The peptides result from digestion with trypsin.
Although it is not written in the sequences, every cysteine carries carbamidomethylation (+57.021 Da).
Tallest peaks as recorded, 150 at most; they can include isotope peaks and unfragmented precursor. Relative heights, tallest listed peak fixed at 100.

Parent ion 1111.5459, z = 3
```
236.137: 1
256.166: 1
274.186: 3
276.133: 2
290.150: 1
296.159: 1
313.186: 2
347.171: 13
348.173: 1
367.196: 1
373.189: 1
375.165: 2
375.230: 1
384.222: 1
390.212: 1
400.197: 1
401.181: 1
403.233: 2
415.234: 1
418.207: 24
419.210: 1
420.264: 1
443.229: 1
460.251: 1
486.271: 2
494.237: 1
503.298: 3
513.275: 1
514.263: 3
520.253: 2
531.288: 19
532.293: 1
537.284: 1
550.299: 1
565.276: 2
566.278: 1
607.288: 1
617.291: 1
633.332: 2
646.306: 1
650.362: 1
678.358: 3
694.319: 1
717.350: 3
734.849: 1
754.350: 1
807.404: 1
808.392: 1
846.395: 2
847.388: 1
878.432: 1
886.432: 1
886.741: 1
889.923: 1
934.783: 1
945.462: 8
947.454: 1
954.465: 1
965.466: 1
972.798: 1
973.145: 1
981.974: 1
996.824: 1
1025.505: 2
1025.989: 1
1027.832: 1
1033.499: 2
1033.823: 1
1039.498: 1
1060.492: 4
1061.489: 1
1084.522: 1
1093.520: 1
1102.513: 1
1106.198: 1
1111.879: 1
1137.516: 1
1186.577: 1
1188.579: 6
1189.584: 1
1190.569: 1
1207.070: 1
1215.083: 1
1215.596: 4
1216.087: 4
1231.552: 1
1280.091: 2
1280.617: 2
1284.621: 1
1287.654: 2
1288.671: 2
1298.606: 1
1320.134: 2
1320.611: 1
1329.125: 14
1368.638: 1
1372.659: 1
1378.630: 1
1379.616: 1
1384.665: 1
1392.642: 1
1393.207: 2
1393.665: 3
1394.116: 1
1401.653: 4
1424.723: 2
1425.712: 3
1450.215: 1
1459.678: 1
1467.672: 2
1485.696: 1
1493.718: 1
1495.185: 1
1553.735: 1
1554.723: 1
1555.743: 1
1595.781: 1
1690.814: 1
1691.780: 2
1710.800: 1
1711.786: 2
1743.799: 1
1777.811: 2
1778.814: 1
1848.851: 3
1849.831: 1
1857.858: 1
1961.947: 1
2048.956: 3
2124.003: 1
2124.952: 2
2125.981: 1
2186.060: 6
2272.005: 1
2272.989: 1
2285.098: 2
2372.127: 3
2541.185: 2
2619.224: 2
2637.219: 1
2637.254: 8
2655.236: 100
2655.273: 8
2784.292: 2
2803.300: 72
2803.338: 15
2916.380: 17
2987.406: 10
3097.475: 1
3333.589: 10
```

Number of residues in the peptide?
Residues: 30.

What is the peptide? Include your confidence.
AFQAIFPEGSVHSLASHEHVKDVEADQEVR 0.99

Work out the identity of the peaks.
274.186  y2 +VR
403.233  y3 +E
646.306  y5 +DQ
717.350  y6 +A
846.395  y7 +E
945.462  y8 +V
1060.492  y9 +D
1188.579  y10 +K
1287.654  y11 +V
1424.723  y12 +H
1553.735  y13 +E
1690.814  y14 +H
1777.811  y15 +S
1848.851  y16 +A
1961.947  y17 +L
2048.956  y18 +S
2186.060  y19 +H
1093.520  y19²⁺
2285.098  y20 +V
2372.127  y21 +S
1186.577  y21²⁺
1215.083  y22²⁺ +G
2655.273  y24 +PE
1493.718  y27²⁺ +AIF
347.171  b3 +AFQ
418.207  b4 +A
531.288  b5 +I
678.358  b6 +F
1284.621  b12
1401.653  b26²⁺
1084.522  y19-H2O²⁺
2541.185  y23-NH3
2637.254  y24-H2O
3097.475  y28-NH3
400.197  b4-H2O
401.181  b4-NH3
513.275  b5-H2O
514.263  b5-NH3
886.432  b8-H2O
2784.292  b26-H2O
1392.642  b26-H2O²⁺
390.212  a4
503.298  a5
650.362  a6
313.186  QAI internal
460.251  FQAI internal
348.173  b3 13C
419.210  b4 13C
532.293  b5 13C
1061.489  y9 13C
1189.584  y10 13C
1778.814  y15 13C

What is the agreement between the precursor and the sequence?
-1.9 ppm, based on a calculated m/z of 1111.5480.

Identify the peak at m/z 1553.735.
mz=1553.735; ion=y13; description=the last 13 residues (EHVKDVEADQEVR), charge 1+